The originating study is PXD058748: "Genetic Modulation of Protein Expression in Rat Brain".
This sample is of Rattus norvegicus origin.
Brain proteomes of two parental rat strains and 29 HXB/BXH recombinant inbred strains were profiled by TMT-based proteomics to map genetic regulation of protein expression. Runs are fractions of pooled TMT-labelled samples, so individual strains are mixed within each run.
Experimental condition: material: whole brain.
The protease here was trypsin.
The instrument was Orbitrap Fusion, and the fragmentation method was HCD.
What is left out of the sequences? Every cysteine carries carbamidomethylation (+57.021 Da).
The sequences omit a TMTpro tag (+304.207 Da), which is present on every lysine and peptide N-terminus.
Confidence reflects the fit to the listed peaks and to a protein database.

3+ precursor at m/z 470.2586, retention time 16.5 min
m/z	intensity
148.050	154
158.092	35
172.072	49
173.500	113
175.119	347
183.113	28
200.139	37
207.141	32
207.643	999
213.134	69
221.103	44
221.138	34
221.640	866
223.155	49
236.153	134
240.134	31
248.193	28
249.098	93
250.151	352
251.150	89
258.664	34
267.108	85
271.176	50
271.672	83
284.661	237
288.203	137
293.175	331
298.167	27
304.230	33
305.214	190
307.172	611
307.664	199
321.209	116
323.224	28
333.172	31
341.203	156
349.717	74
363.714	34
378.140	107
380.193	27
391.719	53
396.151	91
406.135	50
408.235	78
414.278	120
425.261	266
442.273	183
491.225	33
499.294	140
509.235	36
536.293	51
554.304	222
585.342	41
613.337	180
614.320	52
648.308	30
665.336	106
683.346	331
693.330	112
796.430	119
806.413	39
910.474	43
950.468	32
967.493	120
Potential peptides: {"HGNIEEHLR": "99%"}
Modifications: only the fixed ones
Chemical formula: C54[13C]7H98N18[15N]2O18
Calculated mass: 1407.7544 Da
Mass error: -0.3 ppm
Backbone bonds with an ion: 8 of 8
From protein: Liprin-alpha-4 (Ppfia4, Q91Z80)
Protein positions: 243-251
Measured neutral mass: 1407.754 Da
Order not shown by the fragments: none
What each peak is:
148.050	154	n/a
158.092	35	y1-NH3+
172.072	49	int(GN)
173.500	113	n/a
175.119	347	y1+
183.113	28	n/a
200.139	37	n/a
207.141	32	n/a
207.643	999	n/a
213.134	69	y3++
221.103	44	n/a
221.138	34	n/a
221.640	866	b1++
223.155	49	int(HL-CO)
236.153	134	n/a
240.134	31	n/a
248.193	28	n/a
249.098	93	int(EH-H2O)
250.151	352	b2++
251.150	89	int(HL)
258.664	34	n/a
267.108	85	int(EH)
271.176	50	y2-NH3+
271.672	83	n/a
284.661	237	n/a
288.203	137	y2+
293.175	331	n/a
298.167	27	b3-H2O++
304.230	33	n/a
305.214	190	cleaved tag
307.172	611	b3++
307.664	199	n/a
321.209	116	n/a
323.224	28	n/a
333.172	31	y5-H2O++
341.203	156	n/a
349.717	74	n/a
363.714	34	b4++
378.140	107	int(EEH-H2O)
380.193	27	int(EHL)
391.719	53	n/a
396.151	91	int(EEH)
406.135	50	n/a
408.235	78	y3-NH3+
414.278	120	a1+
425.261	266	y3+
442.273	183	b1+
491.225	33	n/a
499.294	140	b2+
509.235	36	int(IEEH)
536.293	51	y4-H2O+
554.304	222	y4+
585.342	41	a3+
613.337	180	b3+
614.320	52	n/a
648.308	30	n/a
665.336	106	y5-H2O+
683.346	331	y5+
693.330	112	n/a
796.430	119	y6+
806.413	39	n/a
910.474	43	y7+
950.468	32	y8-NH3+
967.493	120	y8+